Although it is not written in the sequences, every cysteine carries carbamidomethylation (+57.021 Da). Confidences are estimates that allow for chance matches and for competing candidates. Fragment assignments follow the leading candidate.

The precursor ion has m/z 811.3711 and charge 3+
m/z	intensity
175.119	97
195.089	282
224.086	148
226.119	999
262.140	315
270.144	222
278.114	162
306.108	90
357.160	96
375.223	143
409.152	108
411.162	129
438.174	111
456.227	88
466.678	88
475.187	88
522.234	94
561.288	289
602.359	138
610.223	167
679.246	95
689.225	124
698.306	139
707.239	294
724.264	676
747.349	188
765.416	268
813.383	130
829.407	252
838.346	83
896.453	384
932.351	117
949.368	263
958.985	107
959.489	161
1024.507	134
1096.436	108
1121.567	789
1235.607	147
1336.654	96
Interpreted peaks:
262.140	y2
375.223	y3
602.359	y5
765.416	y6
896.453	y7
1024.507	y8
1121.567	y9
561.288	y9^2+
1235.607	y10
1336.654	y11
195.089	b2
438.174	b4
610.223	b6
724.264	b7
411.162	b8^2+
949.368	b9
475.187	b9^2+
1096.436	b10
707.239	b7-17
932.351	b9-17
466.678	b9-17^2+
226.119	int(PQ)
278.114	int(YN)
357.160	int(PQM)
409.152	int(MYN)
522.234	int(MYNL)
747.349	int(PQMYNL)
What it could be:
1. GHNEGDNPQFTNPQMYNLIDK 99%
Theoretical neutral mass: 2431.0863 Da
Explained intensity: 79%
Backbone bonds with an ion: 15 of 20
Order not fixed by the main ion series: G1-H2, N3-E4, G5-D6, N17-L18, D20-K21

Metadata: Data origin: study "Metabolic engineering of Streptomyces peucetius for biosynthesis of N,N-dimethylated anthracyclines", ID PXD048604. Taxonomy: Streptomyces peucetius subsp. caesius. Biomass lysed in SDS buffer, chloroform-methanol precipitation, RapiGest, DTT/iodoacetamide, trypsin digestion, StageTip C18 desalting; nanoLC (HSS T3 C18) on Q Exactive HF, positive DDA, MaxQuant LFQ. The proteins were cleaved with trypsin. The measurements used Q Exactive HF as the mass spectrometer and HCD for fragmentation.